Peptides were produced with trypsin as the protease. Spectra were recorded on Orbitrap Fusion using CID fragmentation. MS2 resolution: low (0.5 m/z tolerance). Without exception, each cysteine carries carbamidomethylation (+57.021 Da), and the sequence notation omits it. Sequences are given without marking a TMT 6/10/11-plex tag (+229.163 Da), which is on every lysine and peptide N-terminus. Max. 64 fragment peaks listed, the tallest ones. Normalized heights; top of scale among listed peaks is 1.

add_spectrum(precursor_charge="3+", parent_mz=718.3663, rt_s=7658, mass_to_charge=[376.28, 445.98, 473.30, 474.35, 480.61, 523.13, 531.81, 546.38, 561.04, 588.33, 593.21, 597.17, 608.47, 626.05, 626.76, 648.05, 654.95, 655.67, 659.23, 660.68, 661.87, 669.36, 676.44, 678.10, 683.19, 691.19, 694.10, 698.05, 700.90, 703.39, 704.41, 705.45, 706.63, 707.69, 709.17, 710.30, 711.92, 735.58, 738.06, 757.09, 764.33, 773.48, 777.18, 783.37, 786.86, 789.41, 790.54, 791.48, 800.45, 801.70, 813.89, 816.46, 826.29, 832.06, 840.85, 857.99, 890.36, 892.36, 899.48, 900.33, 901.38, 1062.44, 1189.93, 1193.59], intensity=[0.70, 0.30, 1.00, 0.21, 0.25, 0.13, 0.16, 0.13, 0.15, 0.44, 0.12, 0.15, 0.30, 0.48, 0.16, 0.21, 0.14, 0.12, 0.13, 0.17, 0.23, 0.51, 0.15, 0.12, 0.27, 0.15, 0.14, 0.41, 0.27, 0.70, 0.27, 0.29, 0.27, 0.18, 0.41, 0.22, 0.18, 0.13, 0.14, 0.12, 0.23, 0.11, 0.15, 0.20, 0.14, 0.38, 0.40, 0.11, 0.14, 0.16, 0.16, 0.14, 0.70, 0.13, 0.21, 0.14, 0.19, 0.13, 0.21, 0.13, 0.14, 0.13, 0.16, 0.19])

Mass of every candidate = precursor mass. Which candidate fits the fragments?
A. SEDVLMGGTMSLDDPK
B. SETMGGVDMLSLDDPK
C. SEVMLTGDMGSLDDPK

C; SEVMLTGDMGSLDDPK.

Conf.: secure, 99%
Fragment matches:
y2	473.30
y1	376.28
y4	703.39
b11^2	669.36
b10^2	626.05
y3	588.33
b5	789.41
y4 M+1	704.41
b14^2	840.85
y2 M+1	474.35
b13^2	783.37
b9	1193.59
b8^2	531.81
b4	676.44
b9^2	597.17
y5	816.46
b8	1062.44
y8^2	546.38